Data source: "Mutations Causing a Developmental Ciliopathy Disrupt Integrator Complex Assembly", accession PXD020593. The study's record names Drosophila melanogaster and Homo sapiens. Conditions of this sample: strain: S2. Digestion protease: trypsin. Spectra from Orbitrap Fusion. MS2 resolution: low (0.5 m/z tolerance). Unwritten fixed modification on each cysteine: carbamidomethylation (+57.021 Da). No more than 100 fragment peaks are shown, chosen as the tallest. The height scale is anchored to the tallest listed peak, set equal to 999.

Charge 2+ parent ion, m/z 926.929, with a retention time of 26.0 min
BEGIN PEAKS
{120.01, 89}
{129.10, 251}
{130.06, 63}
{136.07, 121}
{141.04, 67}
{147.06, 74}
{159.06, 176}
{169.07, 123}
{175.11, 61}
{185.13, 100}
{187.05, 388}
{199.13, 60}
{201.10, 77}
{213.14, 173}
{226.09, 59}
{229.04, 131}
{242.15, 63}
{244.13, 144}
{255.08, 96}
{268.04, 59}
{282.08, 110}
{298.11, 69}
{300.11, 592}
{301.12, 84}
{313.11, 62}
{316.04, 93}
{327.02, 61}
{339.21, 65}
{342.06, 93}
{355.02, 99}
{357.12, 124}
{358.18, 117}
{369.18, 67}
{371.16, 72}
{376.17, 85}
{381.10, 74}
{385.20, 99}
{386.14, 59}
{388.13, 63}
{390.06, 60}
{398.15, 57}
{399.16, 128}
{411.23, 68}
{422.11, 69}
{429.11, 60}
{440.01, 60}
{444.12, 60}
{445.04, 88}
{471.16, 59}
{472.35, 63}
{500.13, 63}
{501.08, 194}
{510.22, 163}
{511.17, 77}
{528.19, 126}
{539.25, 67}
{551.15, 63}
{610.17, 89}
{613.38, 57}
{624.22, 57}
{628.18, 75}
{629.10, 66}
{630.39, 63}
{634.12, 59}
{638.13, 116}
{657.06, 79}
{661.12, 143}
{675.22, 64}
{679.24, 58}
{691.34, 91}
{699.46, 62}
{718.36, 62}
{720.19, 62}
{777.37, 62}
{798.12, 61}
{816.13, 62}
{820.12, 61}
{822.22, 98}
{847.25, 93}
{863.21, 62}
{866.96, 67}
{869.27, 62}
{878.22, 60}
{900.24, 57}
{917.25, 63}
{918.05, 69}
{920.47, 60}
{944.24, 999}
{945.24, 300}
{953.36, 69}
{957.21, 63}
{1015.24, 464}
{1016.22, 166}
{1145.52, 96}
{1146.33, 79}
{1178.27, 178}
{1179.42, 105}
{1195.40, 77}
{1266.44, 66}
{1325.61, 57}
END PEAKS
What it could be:
1. SVLVEFYAPWCGHCK, firm
Monoisotopic mass: 1851.8436 Da
Intensity explained: 45%
Bond coverage: 12 of 14
Protein match: Protein disulfide-isomerase (Pdi, P54399)
Residues: 387-401
Species: Drosophila melanogaster
Matched peaks: 147.06: y1, 444.12: y3, 501.08: y4, 661.12: y5, 847.25: y6, 944.24: y7, 1015.24: y8, 1178.27: y9, 187.05: b2, 300.11: b3, 399.16: b4, 528.19: b5, 675.22: b6, 169.07: b2-H2O, 282.08: b3-H2O, 381.10: b4-H2O, 510.22: b5-H2O, 371.16: a4, 500.13: a5, 120.01: Imm-F, 136.07: Imm-Y, 945.24: y7 13C, 1016.22: y8 13C, 1179.42: y9 13C